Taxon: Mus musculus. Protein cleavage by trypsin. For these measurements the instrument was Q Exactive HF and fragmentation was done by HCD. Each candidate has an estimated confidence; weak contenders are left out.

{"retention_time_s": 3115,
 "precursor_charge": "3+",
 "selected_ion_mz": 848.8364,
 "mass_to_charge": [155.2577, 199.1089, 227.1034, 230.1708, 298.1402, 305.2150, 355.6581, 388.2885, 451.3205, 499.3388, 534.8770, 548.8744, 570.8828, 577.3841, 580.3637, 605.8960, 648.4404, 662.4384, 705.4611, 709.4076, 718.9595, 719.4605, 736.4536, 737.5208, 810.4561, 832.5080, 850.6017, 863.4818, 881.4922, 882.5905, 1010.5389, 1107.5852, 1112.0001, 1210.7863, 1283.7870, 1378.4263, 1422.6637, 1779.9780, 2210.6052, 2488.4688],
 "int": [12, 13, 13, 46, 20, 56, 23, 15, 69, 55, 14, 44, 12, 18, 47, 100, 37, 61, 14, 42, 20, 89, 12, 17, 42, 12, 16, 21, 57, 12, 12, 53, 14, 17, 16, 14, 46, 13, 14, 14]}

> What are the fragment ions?
451.3205 [y1 +K(tmtpro)] | 580.3637 [y2 +E] | 709.4076 [y3 +E] | 810.4561 [y4 +T] | 881.4922 [y5 +A] | 1010.5389 [y6 +E] | 1107.5852 [y7 +P] | 737.5208 [b1 +(tmtpro)-K(tmtpro)] | 850.6017 [b2 +I] | 499.3388 [b3++ +F] | 548.8744 [b4++ +V] | 577.3841 [b5++ +G] | 1210.7863 [b6 +G] | 605.8960 [b6++] | 662.4384 [b7++ +L] | 719.4605 [b8++ +N] | 832.5080 [b10++ +PE] | 863.4818 [y5-H2O] | 199.1089 [internal PE-CO] | 227.1034 [internal PE] | 298.1402 [internal PEA] | 305.2150 [whole tag]

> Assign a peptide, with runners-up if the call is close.
1. (tmtpro)-K(tmtpro)IFVGGLNPEATEEK(tmtpro) | almost certain, 99%

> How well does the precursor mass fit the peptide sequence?
The deviation from the calculated m/z of 848.8333 is +3.7 ppm.